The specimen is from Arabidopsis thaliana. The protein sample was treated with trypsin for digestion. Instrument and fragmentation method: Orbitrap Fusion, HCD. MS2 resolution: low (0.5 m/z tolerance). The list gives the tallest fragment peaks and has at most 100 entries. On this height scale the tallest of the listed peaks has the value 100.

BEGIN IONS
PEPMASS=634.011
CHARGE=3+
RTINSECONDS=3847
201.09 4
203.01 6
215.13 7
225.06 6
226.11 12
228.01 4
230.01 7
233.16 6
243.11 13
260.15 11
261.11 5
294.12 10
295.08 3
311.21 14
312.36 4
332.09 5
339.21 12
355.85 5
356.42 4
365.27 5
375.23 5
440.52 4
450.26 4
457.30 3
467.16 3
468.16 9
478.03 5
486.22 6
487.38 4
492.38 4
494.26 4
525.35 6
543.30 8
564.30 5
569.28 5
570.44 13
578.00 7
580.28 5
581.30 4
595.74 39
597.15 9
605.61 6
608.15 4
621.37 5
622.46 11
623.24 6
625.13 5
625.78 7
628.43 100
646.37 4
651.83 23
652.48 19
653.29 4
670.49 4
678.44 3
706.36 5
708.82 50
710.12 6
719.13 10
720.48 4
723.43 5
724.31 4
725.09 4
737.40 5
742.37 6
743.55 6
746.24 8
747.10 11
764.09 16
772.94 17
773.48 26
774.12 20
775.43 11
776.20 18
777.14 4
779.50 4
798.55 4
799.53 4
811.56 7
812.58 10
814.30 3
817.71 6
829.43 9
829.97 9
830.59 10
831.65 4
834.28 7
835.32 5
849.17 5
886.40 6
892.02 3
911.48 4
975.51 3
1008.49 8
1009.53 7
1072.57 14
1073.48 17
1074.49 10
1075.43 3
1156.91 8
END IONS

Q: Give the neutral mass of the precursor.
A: It comes to 1899.011 Da, via (m/z − 1.00728) × 3.

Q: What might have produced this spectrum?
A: {"QNIELISDRPLETMLK": "99%"}

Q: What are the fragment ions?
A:
* 260.15 = y2
* 492.38 = y4
* 621.37 = y5
* 311.21 = y5^2
* 595.74 = y10^2
* 651.83 = y11^2
* 708.82 = y12^2
* 772.94 = y13^2
* 829.43 = y14^2
* 243.11 = b2
* 798.55 = b7
* 764.09 = y13-18^2
* 226.11 = b2-17
* 339.21 = b3-17
* 468.16 = b4-17
* 215.13 = a2
* 628.43 = precursor-18^3

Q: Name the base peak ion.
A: m/z 628.43 = precursor-18^3; the whole peptide after loss of water.